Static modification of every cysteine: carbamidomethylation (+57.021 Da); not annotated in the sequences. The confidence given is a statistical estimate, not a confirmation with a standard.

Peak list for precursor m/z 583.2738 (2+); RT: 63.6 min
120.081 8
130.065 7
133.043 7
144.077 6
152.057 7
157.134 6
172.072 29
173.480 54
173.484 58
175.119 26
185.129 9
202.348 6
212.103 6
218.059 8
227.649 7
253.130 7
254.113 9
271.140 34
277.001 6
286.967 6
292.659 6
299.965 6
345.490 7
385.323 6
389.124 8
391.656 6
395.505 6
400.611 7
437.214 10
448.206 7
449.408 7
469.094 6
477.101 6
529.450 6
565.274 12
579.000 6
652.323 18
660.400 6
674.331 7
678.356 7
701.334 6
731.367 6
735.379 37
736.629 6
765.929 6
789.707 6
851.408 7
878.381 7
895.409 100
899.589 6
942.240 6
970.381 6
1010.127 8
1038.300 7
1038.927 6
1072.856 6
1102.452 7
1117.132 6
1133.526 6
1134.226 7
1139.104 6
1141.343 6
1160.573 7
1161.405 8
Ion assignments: {"175.119": "y(1)", "437.214": "y(3)", "565.274": "y(4)", "678.356": "y(5)", "735.379": "y(6)", "895.409": "y(7)", "448.206": "y(7)(2+)", "172.072": "b(2)", "271.140": "b(3)", "878.381": "y(7)-NH3", "253.130": "b(3)-H2O", "254.113": "b(3)-NH3", "144.077": "a(2)", "218.059": "internal CG", "120.081": "F immonium", "133.043": "C(cam) immonium"}
Putative IDs: {"NGVCGLQFDR": 0.99}
Chemical formula: C48H76N16O16S; Calculated mass: 1164.5346 Da; Error: -1.3 ppm; Intensity explained: 43%; Bond coverage: 7 of 9; Organism: Chlamydomonas reinhardtii; Residues the ladder does not order: N1-G2, F8-D9

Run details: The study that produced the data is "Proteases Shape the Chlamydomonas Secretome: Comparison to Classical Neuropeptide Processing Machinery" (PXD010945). The material is from Chlamydomonas reinhardtii. Conditions of this sample: material: soluble secretome of mating gametes; extract: SDS-PAGE gel slice, tryptic digest. Digestion of the proteins employed trypsin. Measured on Orbitrap Fusion (HCD).